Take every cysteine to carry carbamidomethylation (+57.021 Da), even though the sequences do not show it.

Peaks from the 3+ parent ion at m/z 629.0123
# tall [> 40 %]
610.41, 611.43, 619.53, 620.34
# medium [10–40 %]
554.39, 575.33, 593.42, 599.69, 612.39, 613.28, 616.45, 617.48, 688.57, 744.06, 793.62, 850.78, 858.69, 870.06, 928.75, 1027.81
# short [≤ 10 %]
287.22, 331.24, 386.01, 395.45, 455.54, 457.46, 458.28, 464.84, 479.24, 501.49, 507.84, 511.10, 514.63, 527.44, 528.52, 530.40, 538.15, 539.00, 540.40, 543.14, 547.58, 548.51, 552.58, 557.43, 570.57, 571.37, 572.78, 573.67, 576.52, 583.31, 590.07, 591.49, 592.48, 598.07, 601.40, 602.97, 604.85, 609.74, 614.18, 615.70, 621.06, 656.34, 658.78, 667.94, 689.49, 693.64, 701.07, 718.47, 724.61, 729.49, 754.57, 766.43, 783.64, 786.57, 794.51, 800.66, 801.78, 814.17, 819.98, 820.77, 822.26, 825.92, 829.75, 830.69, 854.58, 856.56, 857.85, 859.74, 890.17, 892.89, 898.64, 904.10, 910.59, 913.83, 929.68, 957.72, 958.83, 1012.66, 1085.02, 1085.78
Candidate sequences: {"GELVSDDLVVGIIDEAIK": "very high, 99%"}
Modifications: none; Molecular formula: C83H141N19O30; Calculated mass: 1884.0092 Da; Error: +3.1 ppm; Matched intensity: 26%; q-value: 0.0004; Neutral mass: 1884.015 Da
Matched peaks:
575.33,y5
858.69,y8
688.57,y6
599.69,b12^2+
928.75,b9
744.06,y14^2+
793.62,y15^2+
870.06,b17^2+
1027.81,b10
543.14,b11^2+
656.34,b13^2+
801.78,y7
514.63,b10^2+
859.74,y8 isotope
929.68,b9 isotope
601.40,b6
689.49,y6 isotope
957.72,y9
576.52,y5 isotope

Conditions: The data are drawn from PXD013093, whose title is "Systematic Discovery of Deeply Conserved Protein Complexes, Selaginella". Species: Selaginella moellendorffii. Conditions of this sample: run type: fraction series; material: green tissue; extract: native protein extract, size exclusion chromatography; fraction: SEC fraction 30. Enzymatic digestion was performed using trypsin. Instrument of acquisition: Orbitrap Fusion Lumos. The fragment scans are low resolution (about ±0.5 m/z).